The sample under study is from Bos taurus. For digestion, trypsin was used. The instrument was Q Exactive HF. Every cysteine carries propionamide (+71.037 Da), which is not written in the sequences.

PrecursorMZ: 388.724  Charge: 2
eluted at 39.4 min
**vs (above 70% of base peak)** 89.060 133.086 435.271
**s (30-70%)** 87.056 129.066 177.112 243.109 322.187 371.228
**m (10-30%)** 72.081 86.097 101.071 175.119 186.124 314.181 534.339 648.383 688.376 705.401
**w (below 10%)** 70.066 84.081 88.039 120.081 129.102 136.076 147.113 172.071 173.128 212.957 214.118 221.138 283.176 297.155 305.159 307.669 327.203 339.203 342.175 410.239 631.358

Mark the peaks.
175.12  y1
322.19  y2
435.27  y3
534.34  y4
648.38  y5
705.40  y6
129.07  b2
243.11  b3
342.18  b4
305.16  y2-NH3
631.36  y5-NH3
688.38  y6-NH3
101.07  a2
314.18  a4
172.07  int(GN)
186.12  int(NV-CO)
214.12  int(NV)
327.20  int(NVI)
72.08  imm. V
86.10  imm. L/I
87.06  imm. N
120.08  imm. F

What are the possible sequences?
AGNVIFR
Assignment confidence: 99%
Alternatives: n/a

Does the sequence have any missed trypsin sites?
Missed cleavages: none.